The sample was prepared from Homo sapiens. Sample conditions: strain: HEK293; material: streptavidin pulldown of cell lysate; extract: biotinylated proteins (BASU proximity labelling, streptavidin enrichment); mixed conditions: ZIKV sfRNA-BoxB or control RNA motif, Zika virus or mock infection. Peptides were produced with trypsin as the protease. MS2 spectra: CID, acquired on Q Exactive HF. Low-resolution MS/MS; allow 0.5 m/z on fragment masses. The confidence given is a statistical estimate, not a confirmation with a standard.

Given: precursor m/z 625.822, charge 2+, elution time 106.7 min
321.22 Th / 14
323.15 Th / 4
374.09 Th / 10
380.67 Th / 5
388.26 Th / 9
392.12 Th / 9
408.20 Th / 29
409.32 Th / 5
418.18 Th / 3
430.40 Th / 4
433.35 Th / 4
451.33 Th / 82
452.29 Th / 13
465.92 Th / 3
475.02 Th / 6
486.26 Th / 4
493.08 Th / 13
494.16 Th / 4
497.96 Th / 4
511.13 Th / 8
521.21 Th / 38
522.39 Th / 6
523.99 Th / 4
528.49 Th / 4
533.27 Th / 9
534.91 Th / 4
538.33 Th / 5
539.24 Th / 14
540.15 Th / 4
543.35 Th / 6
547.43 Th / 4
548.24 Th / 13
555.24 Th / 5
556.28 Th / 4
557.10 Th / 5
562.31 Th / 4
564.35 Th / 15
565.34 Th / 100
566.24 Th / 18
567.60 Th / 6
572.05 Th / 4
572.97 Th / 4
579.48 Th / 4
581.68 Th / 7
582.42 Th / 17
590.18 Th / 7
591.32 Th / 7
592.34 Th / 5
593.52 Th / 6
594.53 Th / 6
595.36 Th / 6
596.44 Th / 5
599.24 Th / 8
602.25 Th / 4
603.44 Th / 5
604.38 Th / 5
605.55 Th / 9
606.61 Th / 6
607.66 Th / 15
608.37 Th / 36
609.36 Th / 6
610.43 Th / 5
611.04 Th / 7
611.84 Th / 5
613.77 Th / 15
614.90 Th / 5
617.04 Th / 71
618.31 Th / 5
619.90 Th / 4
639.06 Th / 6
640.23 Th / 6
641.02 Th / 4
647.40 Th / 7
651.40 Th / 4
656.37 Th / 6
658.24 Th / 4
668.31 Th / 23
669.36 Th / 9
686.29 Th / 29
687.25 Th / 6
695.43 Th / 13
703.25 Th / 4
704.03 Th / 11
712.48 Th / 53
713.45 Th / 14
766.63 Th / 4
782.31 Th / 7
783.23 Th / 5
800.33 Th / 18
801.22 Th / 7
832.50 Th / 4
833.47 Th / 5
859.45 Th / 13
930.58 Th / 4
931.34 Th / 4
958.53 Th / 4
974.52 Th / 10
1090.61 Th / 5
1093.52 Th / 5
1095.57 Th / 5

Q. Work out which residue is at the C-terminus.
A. Lysine, i.e. K.

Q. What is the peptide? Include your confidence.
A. EFDFFNK(tmtpro)
Assignment confidence: almost certain, 98%

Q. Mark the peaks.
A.
451.33,y1
565.34,y2
712.48,y3
859.45,y4
974.52,y5
392.12,b3
539.24,b4
686.29,b5
800.33,b6
433.35,y1-H2O
695.43,y3-NH3
374.09,b3-H2O
521.21,b4-H2O
668.31,b5-H2O
782.31,b6-H2O
617.04,precursor-H2O 2+
452.29,y1 isotope
522.39,b4-H2O isotope
540.15,b4 isotope
566.24,y2 isotope
669.36,b5-H2O isotope
687.25,b5 isotope
713.45,y3 isotope
801.22,b6 isotope

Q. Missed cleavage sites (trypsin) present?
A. Missed cleavages: none.

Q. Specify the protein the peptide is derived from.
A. Putative inactive phosphatidylinositol 4-kinase alpha-like protein P1 (PI4KAP1, Q8N8J0), residues 201 to 207 (shared; other genes: 1).

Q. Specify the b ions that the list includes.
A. b3, b4, b5 and b6.